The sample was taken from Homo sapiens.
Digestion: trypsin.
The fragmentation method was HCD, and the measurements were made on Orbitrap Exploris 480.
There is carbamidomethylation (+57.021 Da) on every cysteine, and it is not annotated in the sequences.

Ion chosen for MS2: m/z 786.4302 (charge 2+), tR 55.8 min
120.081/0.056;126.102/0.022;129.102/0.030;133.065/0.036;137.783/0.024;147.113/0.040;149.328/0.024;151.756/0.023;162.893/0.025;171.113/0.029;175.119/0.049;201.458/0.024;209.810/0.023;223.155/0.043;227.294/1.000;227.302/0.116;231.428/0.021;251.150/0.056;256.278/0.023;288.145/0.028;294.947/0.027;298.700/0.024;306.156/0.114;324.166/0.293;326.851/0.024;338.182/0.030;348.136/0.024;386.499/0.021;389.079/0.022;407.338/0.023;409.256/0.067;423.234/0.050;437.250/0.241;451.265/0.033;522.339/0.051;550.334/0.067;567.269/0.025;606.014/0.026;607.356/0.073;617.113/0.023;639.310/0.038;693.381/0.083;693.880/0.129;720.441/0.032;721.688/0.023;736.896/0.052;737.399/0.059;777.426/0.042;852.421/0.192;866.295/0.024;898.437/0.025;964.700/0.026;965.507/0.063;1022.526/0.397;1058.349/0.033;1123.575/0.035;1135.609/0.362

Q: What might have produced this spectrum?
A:
  VSHLLGINVTDFTR (confidence 0.99)

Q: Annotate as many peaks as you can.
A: y1 175.119; y3 423.234; y5 639.310; y7 852.421; y8 965.507; y9 1022.526; y10 1135.609; y12(2+) 693.381; y13(2+) 736.896; b3 324.166; b4 437.250; b5 550.334; b6 607.356; b7 720.441; b3-H2O 306.156; a4 409.256; a5 522.339; parent-H2O(2+) 777.426; internal-LG 171.113; internal-HL-CO 223.155; internal-HL 251.150; internal-SHL 338.182; internal-SHLL 451.265; immonium F 120.081; y12(2+) isotope 693.880; y13(2+) isotope 737.399

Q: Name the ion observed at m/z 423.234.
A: The m/z 423.234 peak is y3, meaning the last 3 residues (FTR), charge 1+.

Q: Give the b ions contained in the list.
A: b3, b4, b5, b6 and b7.

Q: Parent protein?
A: Myosin-9 (MYH9, P35579), residues 374 to 387.

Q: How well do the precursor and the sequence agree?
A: -0.6 ppm, based on a calculated m/z of 786.4306.